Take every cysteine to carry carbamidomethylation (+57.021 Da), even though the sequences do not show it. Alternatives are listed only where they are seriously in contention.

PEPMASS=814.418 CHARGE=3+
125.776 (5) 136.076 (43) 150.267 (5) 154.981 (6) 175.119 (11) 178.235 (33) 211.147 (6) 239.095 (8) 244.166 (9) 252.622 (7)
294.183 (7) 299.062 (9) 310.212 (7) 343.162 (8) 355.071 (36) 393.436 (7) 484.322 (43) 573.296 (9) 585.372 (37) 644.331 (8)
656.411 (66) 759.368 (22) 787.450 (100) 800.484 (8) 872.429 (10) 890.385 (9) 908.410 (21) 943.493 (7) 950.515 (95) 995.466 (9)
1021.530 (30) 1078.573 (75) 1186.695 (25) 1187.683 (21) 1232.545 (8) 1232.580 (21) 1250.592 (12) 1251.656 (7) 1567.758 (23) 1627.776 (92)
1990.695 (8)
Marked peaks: 175.12: y1; 484.32: y4; 585.37: y5; 656.41: y6; 787.45: y7; 950.52: y8; 1078.57: y10; 1250.59: b13; 890.39: b9-H2O; 1232.58: b13-H2O; 244.17: a3; 310.21: internal PLV; 136.08: immonium Y
Best candidate: LGTAYEDSAIATGLGAYMATPLVR 0.90
Modifications: none
Formula: C108H173N27O35S
Intensity explained: 54%
Backbone bonds with an ion: 8 of 23
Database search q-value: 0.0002
Protein's organism: Trichoplusia ni

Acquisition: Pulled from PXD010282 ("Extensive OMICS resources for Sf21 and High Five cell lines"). The study's record names Spodoptera frugiperda and Trichoplusia ni. Conditions of this sample: strain: High Five; material: cells; extract: tryptic peptides, high pH reversed-phase prefractionated; method: MaxQuant Andromeda peak list, HCD FTMS. Digest: trypsin. Note that fragments of known charge are reported as if singly charged.